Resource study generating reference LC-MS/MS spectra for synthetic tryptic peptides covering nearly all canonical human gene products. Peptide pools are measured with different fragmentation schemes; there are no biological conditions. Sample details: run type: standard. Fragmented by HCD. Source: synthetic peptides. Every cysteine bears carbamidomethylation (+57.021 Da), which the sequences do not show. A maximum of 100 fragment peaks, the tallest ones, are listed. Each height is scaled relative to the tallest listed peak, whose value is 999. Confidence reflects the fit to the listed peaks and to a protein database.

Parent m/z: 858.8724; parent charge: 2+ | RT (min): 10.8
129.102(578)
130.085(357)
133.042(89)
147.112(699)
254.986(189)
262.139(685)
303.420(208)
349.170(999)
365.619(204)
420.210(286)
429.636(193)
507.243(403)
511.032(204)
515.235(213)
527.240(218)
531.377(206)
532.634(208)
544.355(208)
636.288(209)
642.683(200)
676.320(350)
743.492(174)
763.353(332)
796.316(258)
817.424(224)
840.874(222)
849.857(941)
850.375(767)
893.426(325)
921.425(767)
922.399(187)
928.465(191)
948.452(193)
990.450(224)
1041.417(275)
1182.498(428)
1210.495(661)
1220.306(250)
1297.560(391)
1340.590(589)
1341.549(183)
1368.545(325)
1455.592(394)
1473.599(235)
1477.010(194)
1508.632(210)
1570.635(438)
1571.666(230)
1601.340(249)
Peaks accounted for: {"147.112": "y1 +K", "262.139": "y2 +D", "349.170": "y3 +S", "420.210": "y4 +A", "507.243": "y5 +S", "636.288": "y6 +E", "796.316": "y7 +C", "1041.417": "y10 +SSA", "1473.599": "y14", "676.320": "b6", "763.353": "b7 +S", "850.375": "b8 +S", "921.425": "b9 +A", "1210.495": "b11 +CE", "1368.545": "b13 +SA", "1455.592": "b14 +S", "1570.635": "b15 +D", "129.102": "y1-H2O", "130.085": "y1-NH3", "893.426": "a9", "1182.498": "a11", "849.857": "prec-H2O++", "133.042": "Imm-C(cam)"}
Likeliest peptide: SRTTTESSACESASDK [almost certain, 99%]
Chemical formula: C64H109N21O32S; Share of listed intensity explained: 64%; Bond coverage: 11 of 15; Residues the ladder does not order: S1-R2, T3-E6